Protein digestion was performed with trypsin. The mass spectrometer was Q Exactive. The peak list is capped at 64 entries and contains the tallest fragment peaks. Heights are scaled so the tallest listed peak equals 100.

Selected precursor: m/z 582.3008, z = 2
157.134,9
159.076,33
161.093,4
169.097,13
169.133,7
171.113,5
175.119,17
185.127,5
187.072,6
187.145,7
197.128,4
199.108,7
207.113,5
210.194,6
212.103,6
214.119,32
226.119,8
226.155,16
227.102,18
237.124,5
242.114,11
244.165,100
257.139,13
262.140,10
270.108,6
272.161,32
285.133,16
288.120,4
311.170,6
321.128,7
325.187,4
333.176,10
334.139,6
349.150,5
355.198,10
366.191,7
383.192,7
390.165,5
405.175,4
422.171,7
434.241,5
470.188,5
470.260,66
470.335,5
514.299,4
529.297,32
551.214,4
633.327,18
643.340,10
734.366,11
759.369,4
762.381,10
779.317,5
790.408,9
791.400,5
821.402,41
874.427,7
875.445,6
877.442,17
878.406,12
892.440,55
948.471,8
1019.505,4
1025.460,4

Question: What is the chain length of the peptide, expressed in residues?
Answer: Number of residues: 11.

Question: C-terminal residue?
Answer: K = lysine.

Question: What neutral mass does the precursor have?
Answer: Evaluating 2 × (m/z − 1.00728) gives 1162.587 Da.

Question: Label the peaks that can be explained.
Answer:
internal IA-CO: 157.134
b2: 159.076
internal GI: 171.113
internal IA: 185.127
internal PE-CO: 199.108
y2-H2O: 226.155
internal PE: 227.102
y2: 244.165
b3: 272.161
b4-H2O: 325.187
y3-H2O: 355.198
internal YPE: 390.165
y4: 470.260
y5: 633.327
y6: 734.366
b8: 791.400
y7: 821.402
y8-H2O: 874.427
y8: 892.440

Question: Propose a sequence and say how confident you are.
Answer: {"TGIASTYPEPK": "very strong, 99%"}

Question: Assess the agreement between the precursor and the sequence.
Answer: m/z (calc) = 582.3008; error = 0.0 ppm.

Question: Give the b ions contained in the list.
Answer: b2, b3 and b8.

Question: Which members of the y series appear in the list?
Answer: y2, y4, y5, y6, y7 and y8.

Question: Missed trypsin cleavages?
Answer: Missed sites: 0.